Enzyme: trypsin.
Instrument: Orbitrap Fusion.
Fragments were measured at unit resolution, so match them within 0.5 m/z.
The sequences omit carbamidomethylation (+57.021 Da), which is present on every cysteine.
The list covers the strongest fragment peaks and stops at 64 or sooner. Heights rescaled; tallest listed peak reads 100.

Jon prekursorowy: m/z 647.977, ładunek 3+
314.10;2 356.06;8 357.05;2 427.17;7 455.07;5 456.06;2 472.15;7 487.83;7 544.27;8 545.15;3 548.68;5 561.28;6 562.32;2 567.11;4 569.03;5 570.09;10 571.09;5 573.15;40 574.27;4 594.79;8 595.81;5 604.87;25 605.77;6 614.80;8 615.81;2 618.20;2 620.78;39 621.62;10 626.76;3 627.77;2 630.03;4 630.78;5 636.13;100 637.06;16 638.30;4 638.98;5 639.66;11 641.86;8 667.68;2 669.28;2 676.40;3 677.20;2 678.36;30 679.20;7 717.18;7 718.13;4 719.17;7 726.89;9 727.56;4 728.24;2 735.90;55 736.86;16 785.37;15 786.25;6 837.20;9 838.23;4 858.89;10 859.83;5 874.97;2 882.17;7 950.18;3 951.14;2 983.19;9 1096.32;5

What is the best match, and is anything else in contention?
QPM[Oxidation]VDFSFHTYTPTVR
Confidence: near certain

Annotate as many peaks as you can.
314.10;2[?] 356.06;8[b3-17] 357.05;2[?] 427.17;7[?] 455.07;5[?] 456.06;2[?] 472.15;7[?] 487.83;7[y8(2+)] 544.27;8[?] 545.15;3[?] 548.68;5[?] 561.28;6[y9(2+)] 562.32;2[?] 567.11;4[?] 569.03;5[?] 570.09;10[b5-17] 571.09;5[b5-17 13C] 573.15;40[y5] 574.27;4[y5 13C] 594.79;8[b10-18(2+)] 595.81;5[?] 604.87;25[y10(2+)] 605.77;6[?] 614.80;8[?] 615.81;2[?] 618.20;2[?] 620.78;39[?] 621.62;10[?] 626.76;3[?] 627.77;2[?] 630.03;4[?] 630.78;5[?] 636.13;100[?] 637.06;16[?] 638.30;4[?] 638.98;5[?] 639.66;11[?] 641.86;8[prec-18(3+)] 667.68;2[?] 669.28;2[?] 676.40;3[?] 677.20;2[?] 678.36;30[y11(2+)] 679.20;7[?] 717.18;7[b6-17] 718.13;4[?] 719.17;7[?] 726.89;9[b12-18(2+) or y12-18(2+)] 727.56;4[?] 728.24;2[?] 735.90;55[y12(2+) or b12(2+)] 736.86;16[?] 785.37;15[y13(2+)] 786.25;6[?] 837.20;9[y7] 838.23;4[y7 13C] 858.89;10[y14(2+)] 859.83;5[?] 874.97;2[?] 882.17;7[?] 950.18;3[?] 951.14;2[?] 983.19;9[?] 1096.32;5[?]

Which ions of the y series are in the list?
y5, y7, y8, y9, y10, y11, y13 and y14.

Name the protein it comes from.
Tyrosinase copper-binding domain-containing protein (KP509_05G097300, A0A8T2UP64), residues 67 to 82.